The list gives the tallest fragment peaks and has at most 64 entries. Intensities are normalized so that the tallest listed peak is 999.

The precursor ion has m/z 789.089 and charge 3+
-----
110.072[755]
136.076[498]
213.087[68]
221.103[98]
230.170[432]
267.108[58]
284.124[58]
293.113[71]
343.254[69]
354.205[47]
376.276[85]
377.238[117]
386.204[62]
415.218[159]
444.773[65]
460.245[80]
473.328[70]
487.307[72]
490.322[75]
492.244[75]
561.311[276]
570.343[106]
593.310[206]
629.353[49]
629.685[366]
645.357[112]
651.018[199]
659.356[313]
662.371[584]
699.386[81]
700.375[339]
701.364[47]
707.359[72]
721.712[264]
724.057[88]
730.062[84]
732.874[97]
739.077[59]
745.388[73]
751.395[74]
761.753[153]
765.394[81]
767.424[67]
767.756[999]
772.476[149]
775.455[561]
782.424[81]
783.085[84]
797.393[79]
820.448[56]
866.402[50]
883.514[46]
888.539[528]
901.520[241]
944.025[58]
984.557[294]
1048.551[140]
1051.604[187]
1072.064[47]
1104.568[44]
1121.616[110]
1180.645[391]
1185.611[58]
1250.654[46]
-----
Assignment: (+229.16)-FLGDIIYEHM(+15.99)EK(+229.16)PDAI 99%
PTMs: a TMT 6/10/11-plex tag on the N-terminus, oxidation on M10 and a TMT 6/10/11-plex tag on K12
Calculated monoisotopic mass: 2364.2441 Da
Share of listed intensity explained: 72%
Protein: (Fe-S)-binding protein (DQK91_09065, A0A6P1ZGE9)
Location: 436-451
Species: Oceanidesulfovibrio marinus
Order not shown by the fragments: G3-D4, P13-I16
Fragment ions:
- y4, 415.218
- y5 +K(+229.16), 772.476
- y6 +E, 901.520
- y7 +M(+15.99), 1048.551
- y8 +H, 1185.611
- y8(2+), 593.310
- b1 +(+229.16)-F, 377.238
- b2 +L, 490.322
- b4 +GD, 662.371
- b5 +I, 775.455
- b6 +I, 888.539
- b7 +Y, 1051.604
- b8 +E, 1180.645
- b9(2+) +H, 659.356
- b10(2+) +M(+15.99), 732.874
- b11(2+) +E, 797.393
- y6-18, 883.514
- y7-64, 984.557
- y8-64, 1121.616
- y8-64(2+), 561.311
- y9-64, 1250.654
- p-64(3+), 767.756
- p-18(3+), 783.085
- int PD, 213.087
- int EH, 267.108
- int PDA, 284.124
- int YE, 293.113
- int EK(+229.16), 487.307
- int K(+229.16)PD, 570.343
- int EK(+229.16)PD, 699.386
- imm H, 110.072
- imm Y, 136.076
- cleaved tag, 230.170

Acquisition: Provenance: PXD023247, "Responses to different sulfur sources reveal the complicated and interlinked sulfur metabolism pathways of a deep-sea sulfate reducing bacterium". Sample: Oceanidesulfovibrio marinus. Sample conditions: run type: fraction series; strain: CS1; material: cells. Digestion enzyme: trypsin. How were the spectra acquired? On Q Exactive Plus, using HCD.